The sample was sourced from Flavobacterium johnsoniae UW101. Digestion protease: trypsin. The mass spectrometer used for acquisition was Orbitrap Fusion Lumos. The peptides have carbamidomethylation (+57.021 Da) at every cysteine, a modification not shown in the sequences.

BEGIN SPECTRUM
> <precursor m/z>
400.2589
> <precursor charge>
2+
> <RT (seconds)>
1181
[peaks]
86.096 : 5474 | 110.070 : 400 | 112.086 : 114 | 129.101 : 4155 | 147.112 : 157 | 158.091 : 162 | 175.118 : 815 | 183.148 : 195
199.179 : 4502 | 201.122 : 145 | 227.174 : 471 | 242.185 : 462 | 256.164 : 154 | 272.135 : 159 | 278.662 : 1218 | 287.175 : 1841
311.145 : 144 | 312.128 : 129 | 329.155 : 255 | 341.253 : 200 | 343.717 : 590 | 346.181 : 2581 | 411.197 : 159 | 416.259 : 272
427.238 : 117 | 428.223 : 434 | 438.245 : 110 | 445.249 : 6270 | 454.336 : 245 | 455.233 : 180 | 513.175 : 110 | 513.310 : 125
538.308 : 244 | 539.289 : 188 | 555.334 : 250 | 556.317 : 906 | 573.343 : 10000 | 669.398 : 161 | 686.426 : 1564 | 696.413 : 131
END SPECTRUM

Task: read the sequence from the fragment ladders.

Precursor m/z 400.2589 at 2+ works out to 798.503 Da neutral mass.

y series | from C-terminus | start H2O + H+ (19.018):
y1 175.118: +156.100 = R
y3 346.181: +171.063 = a gap that may be G + N (this step gives no order)
y4 445.249: +99.068 = V
y5 573.343: +128.094 = K
y6 686.426: +113.083 = L/I
MH+ minus the last y ion: 113.08 = L/I

Reading the b ions from the N-terminus, with a proton (1.007) as the start:
b2 227.174: +226.167 = tentatively L/I + L/I
b4 454.336: +227.162 = a gap that may be K + V (this step gives no order)
Delta (MH+ - H2O - last b): 327.16 = a gap, left open

Putting the steps together: LLKV<171.063>R. This is not a full sequence. L is written for L/I.

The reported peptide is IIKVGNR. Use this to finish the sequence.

GN weighs 171.064, for the gap of 171.063.
The whole peptide comes to 798.508 Da, against 798.503 measured.

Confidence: confident, 99%
Fragment matches: L/I immonium = 86.096 | R-NH3 immonium = 112.086 | y1-NH3 = 158.091 | y1 = 175.118 | a2 = 199.179 | b2 = 227.174 | internal-IK = 242.185 | y2-NH3 = 272.135 | y5-NH3^2+ = 278.662 | y5^2+ = 287.175 | y3-NH3 = 329.155 | internal-IKV = 341.253 | y6^2+ = 343.717 | y3 = 346.181 | y4-H2O = 427.238 | y4-NH3 = 428.223 | y4 = 445.249 | b4 = 454.336 | y5-NH3 = 556.317 | y5 = 573.343 | y6-NH3 = 669.398 | y6 = 686.426